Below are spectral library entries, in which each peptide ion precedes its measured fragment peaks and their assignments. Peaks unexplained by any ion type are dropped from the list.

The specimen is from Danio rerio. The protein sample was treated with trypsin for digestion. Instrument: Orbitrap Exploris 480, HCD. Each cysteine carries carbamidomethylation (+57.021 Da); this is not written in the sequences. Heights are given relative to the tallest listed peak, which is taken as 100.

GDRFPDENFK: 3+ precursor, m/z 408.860
147.113: 100 (y1)
129.102: 78 (y1-H2O)
120.081: 60 (imm(F))
130.086: 30 (y1-NH3)
329.157: 25 (b3)
294.182: 24 (y2)
391.203: 18 (y3-NH3)
476.224: 14 (b4)
652.294: 12 (y5)
Confidence: secure, 99%

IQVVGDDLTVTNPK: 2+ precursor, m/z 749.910
242.150: 100 (b2)
1059.536: 60 (y10)
1158.599: 53 (y11)
1257.676: 45 (y12)
341.221: 31 (b3)
225.125: 16 (b2-NH3)
459.254: 13 (y4)
244.166: 13 (y2)
214.156: 9 (a2)
887.500: 9 (y8)
558.332: 8 (y5)
772.456: 8 (y7)
Confidence: secure, 99%